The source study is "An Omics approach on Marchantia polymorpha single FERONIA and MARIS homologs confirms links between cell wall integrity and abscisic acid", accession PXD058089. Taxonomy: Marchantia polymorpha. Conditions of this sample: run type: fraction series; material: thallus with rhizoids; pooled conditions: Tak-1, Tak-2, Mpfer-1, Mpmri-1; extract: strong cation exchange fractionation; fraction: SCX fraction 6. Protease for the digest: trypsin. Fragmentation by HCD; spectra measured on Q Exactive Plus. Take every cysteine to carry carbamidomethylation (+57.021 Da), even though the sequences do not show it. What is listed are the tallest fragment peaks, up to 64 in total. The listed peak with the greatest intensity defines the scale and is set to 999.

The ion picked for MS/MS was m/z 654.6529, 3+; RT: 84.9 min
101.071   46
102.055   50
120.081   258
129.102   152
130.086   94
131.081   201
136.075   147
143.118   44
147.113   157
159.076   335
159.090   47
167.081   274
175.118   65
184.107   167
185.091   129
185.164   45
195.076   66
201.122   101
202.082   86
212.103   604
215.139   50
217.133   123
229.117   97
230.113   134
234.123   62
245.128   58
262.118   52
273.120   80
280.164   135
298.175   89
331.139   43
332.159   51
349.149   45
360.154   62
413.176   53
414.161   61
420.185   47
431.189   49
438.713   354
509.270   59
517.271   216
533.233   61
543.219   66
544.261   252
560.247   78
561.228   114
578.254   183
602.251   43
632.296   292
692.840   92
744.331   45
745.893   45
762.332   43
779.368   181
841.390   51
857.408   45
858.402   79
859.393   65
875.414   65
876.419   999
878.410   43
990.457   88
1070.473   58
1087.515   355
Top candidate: SAASNFPSLPNPFDGNAQK
Match probability: 99%
Other possibilities: none in contention
Mods: none
Mass error: +4.6 ppm
Intensity explained: 87%
Backbone bonds with an ion: 12 of 18
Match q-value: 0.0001
From protein: Uncharacterized protein (AXG93_684s1410, A0A176W8C0)
Neutral mass: 1960.937 Da
Order taken from the database: S1-A2, S4-N5, P7-S8, G15-Q18
Fragment ions: 147.113 y1, 517.271 y5, 632.296 y6, 779.368 y7, 876.419 y8, 438.713 y8 2+, 990.457 y9, 1087.515 y10, 544.261 y10 2+, 692.840 y13 2+, 159.076 b2, 230.113 b3, 431.189 b5, 578.254 b6, 762.332 b8, 875.414 b9, 129.102 y1-H2O, 130.086 y1-NH3, 859.393 y8-NH3, 1070.473 y10-NH3, 212.103 b3-H2O, 413.176 b5-H2O, 414.161 b5-NH3, 560.247 b6-H2O, 561.228 b6-NH3, 744.331 b8-H2O, 857.408 b9-H2O, 858.402 b9-NH3, 131.081 a2, 167.081 internal-PS-H2O, 185.091 internal-PS, 201.122 internal-SL, 202.082 internal-SN, 217.133 internal-FP-CO, 234.123 internal-NF-CO, 245.128 internal-FP, 262.118 internal-NF, 273.120 internal-ASN, 280.164 internal-PSL-H2O, 298.175 internal-PSL, 331.139 internal-SNF-H2O, 332.159 internal-FPS, 349.149 internal-SNF, 360.154 internal-PFD, 420.185 internal-ASNF, 509.270 internal-PSLPN, 602.251 internal-PFDGNA, 101.071 imm Q, 120.081 imm F